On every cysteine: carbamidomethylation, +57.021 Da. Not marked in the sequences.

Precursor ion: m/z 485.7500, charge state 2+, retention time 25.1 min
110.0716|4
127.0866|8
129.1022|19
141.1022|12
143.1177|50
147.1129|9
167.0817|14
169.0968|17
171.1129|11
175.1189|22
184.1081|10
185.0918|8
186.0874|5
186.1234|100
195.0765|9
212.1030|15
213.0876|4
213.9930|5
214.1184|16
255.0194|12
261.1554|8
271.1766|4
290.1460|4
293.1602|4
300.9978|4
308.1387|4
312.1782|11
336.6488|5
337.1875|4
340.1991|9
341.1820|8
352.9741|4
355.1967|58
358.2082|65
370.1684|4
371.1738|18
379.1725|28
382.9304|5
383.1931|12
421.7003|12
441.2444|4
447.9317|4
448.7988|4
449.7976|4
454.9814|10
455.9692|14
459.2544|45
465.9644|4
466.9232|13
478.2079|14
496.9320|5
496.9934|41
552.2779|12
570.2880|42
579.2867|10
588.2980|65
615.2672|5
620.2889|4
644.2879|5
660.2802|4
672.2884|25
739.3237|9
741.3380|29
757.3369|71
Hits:
#1 [-17.0265]-QTGIETPNK | 90%
Formula: C41H67N11O16; Calculated monoisotopic mass: 969.4767 Da; Error: +9.0 ppm; Backbone bonds with an ion: 6 of 8; Organism: Homo sapiens; Measured neutral mass: 969.485 Da
Ions assigned: 129.10 (y1-H2O+), 147.11 (y1+), 185.09 (a2+), 195.08 (b2-H2O+), 213.09 (b2+), 261.16 (y2+), 340.20 (y3-H2O+), 341.18 (y3-NH3+), 355.20 (a4+), 358.21 (y3+), 383.19 (b4+), 441.24 (y4-H2O+), 459.25 (y4+), 570.29 (y5-H2O+), 588.30 (y5+)

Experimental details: The sample was obtained from Homo sapiens. Digest: trypsin. Peptide fragmentation: HCD.